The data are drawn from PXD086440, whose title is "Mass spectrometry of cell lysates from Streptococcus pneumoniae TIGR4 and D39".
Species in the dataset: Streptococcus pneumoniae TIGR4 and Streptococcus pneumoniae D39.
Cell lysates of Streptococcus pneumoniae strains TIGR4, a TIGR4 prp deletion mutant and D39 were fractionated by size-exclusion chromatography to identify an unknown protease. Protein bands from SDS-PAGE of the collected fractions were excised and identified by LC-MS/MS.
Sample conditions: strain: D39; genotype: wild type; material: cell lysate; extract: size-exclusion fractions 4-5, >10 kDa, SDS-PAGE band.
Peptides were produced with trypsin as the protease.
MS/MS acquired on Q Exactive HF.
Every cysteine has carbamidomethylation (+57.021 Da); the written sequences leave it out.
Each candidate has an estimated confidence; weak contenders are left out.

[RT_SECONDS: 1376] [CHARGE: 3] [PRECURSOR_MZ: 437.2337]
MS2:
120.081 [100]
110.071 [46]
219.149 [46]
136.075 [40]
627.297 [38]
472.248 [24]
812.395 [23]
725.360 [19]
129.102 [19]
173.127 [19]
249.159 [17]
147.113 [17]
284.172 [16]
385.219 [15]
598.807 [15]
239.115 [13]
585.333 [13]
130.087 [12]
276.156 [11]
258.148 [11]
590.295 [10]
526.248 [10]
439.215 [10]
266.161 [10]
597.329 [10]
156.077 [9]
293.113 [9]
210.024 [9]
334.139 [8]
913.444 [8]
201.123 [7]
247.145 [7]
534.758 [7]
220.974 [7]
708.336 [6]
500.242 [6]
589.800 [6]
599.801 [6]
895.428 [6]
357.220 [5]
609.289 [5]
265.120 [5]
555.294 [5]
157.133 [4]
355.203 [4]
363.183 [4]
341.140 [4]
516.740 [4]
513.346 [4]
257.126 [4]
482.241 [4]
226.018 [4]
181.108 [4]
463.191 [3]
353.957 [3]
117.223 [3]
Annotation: y1 (147.113) | y2 (284.172) | y3 (385.219) | y4 (500.242) | y6 (725.360) | y6(2+) (363.183) | y9(2+) (555.294) | y10(2+) (598.807) | b2 (201.123) | b5 (585.333) | y1-18 (129.102) | y1-17 (130.087) | y2-18 (266.161) | y4-18 (482.241) | y6-17 (708.336) | y10-18(2+) (589.800) | y10-17(2+) (590.295) | a2 (173.127) | internal SLRD (472.248) | imm. H (110.071)
First choice: LSLRDPQDTHK (very strong, 99%)
Elemental formula: C55H92N18O19
Theoretical neutral mass: 1308.6786 Da
Mass error: +0.5 ppm
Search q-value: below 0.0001
Measured neutral mass: 1308.679 Da
Order not shown by the fragments: L3-D5, P6-Q7